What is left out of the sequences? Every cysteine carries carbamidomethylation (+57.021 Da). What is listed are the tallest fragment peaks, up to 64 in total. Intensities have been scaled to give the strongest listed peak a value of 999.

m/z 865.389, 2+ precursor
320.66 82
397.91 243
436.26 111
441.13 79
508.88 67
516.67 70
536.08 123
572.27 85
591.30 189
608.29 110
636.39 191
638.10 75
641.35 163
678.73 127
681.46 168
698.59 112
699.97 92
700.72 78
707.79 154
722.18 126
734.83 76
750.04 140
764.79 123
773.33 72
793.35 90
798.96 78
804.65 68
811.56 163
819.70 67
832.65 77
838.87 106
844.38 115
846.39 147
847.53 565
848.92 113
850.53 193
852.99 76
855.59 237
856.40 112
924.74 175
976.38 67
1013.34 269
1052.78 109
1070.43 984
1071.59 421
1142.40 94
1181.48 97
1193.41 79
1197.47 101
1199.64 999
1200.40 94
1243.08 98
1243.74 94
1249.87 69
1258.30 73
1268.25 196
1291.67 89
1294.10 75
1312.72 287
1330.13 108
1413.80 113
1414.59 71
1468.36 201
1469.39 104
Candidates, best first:
  ENDQTEYQNATAAFK: 0.99
Modifications: none
Bonds covered: 7 of 14
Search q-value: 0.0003
Fragment annotation:
m/z 436.26: y4
m/z 608.29: y6
m/z 699.97: b6-NH3
m/z 722.18: y7
m/z 734.83: y13-H2O²⁺
m/z 850.53: y8
m/z 1013.34: y9
m/z 1142.40: y10
m/z 1193.41: b10

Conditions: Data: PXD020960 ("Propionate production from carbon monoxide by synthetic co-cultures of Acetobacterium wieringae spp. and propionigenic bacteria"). Organisms in this study: Acetobacterium wieringae and Anaerotignum neopropionicum DSM 3847. Recorded for this sample: strain: Acetobacterium wieringae strain JM + Anaerotignum neopropionicum DSM 3847; material: cell pellet; treatment: carbon monoxide with 20 mM acetate; medium: basal medium with 1 mM formate, 0.1 g/L yeast extract, 20 mM acetate, CO/N2/CO2 (50:30:20) headspace; time: day 4; extract: SDS lysate, in-gel trypsin digest; fraction: gel slice 1. Digestion protease: trypsin. The mass spectrometer used was LTQ Orbitrap, with CID as the fragmentation method. Fragment masses are of low resolution, good to about 0.5 m/z.